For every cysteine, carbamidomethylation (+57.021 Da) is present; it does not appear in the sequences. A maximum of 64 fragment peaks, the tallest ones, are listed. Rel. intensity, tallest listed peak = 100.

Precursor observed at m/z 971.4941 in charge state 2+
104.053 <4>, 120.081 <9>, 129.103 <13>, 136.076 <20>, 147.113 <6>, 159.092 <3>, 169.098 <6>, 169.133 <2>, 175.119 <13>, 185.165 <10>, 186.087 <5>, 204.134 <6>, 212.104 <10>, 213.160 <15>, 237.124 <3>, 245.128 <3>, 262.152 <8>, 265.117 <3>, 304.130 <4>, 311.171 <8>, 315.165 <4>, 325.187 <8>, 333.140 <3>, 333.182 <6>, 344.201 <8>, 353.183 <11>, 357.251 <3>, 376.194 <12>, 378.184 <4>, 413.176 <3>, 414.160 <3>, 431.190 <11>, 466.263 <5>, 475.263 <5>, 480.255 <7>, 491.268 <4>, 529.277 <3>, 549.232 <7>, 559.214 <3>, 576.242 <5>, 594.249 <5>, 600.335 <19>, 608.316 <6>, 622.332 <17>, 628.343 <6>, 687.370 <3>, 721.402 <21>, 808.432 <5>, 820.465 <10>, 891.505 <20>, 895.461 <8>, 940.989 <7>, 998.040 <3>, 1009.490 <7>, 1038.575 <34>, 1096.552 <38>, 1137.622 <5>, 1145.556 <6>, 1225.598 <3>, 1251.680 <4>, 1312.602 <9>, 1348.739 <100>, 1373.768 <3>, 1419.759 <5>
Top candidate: YTGSNAPNVFAVVFVGGSR (99%)
Modifications: none
Formula: C88H132N24O26
Calculated mass: 1940.9745 Da
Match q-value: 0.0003
Species: Trypanosoma brucei
Stretches of unproven order: Y1-T2, G3-A6, N8-V9
Annotated peaks: 120.081: Imm-F, 136.076: Imm-Y, 169.098: internal AP, 175.119: y1, 186.087: internal NA, 212.104: internal PN, 237.124: a2, 245.128: y2-17, 262.152: y2, 265.117: b2, 304.130: b3-18, 311.171: internal PNV, 376.194: y4, 475.263: y5, 529.277: internal PNVFA, 576.242: b6-18, 594.249: b6, 622.332: y6, 628.343: internal PNVFAV, 721.402: y7, 820.465: y8, 891.505: y9, 1038.575: y10, 1251.680: y12, 1348.739: y13

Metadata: The biological material was derived from Trypanosoma brucei. Sample details: material: cells; time: bloodstream form. Cleaved with trypsin. Instrument = Q Exactive. Fragment m/z values are singly charged equivalents where a charge could be assigned, and as recorded otherwise.